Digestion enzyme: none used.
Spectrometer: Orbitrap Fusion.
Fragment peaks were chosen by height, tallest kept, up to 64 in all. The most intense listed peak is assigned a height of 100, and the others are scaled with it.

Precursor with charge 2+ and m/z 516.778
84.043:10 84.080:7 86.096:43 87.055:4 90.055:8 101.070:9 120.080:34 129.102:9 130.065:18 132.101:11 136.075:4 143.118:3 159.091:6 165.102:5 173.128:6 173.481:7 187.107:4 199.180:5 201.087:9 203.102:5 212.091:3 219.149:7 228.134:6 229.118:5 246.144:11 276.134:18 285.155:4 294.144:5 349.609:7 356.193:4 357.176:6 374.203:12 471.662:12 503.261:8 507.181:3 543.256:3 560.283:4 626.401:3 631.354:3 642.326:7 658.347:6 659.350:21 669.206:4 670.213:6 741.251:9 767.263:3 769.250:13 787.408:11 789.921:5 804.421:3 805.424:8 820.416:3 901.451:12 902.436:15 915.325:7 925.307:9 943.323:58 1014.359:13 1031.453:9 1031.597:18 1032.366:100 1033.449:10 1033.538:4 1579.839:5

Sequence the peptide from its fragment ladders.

A precursor at m/z 516.778 with charge 2+ means a neutral mass of 1031.541 Da.

y series | from C-terminus | start H2O + H+ (19.018):
y1 132.101: +113.083 = L/I
y2 246.144: +114.043 = N
y3 374.203: +128.059 = Q
y? 658.347: +284.144 = tentatively F + H, or Q + R, order unknown
From the final y ion to the full peptide (MH+): 374.20 = an unresolved gap

In the b series, reading runs from the N-terminus and begins at a proton (1.007):
b2 276.134: +275.127 = tentatively F + Q, or K + M(+15.99), order unknown
b4 503.261: +227.127 = tentatively A + R, or L/I + N, or Q + V, order unknown
b5 560.283: +57.022 = G
b6 659.350: +99.067 = V
b7 787.408: +128.058 = Q
b8 901.451: +114.043 = N
Step from the final b ion to the whole peptide (MH+ - H2O): 113.09 = L/I

b 276.134 plus y 658.347 differs from the neutral mass plus two protons by 99.08 = V
b 503.261 plus y 658.347 differs from the neutral mass plus two protons by 128.05 = Q

Combined: <275.127>VQGVQNL. These steps give only the mass of each gap. Any L could be I.

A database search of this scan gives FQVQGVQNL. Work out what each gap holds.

- FQ: calculated 275.127, observed 275.127
Its calculated mass is 1031.540 Da, and the precursor gives 1031.541.

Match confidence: 0.99
Peak assignments: 132.10 (y1) | 246.14 (y2) | 374.20 (y3) | 658.35 (y6) | 276.13 (b2) | 503.26 (b4) | 560.28 (b5) | 659.35 (b6) | 787.41 (b7) | 901.45 (b8) | 228.13 (y2-18) | 229.12 (y2-17) | 356.19 (y3-18) | 357.18 (y3-17) | 543.26 (b5-17) | 642.33 (b6-17) | 631.35 (a6) | 285.16 (int(VQG)) | 84.04 (Imm-Q-17) | 86.10 (Imm-L/I) | 87.06 (Imm-N) | 101.07 (Imm-Q) | 120.08 (Imm-F)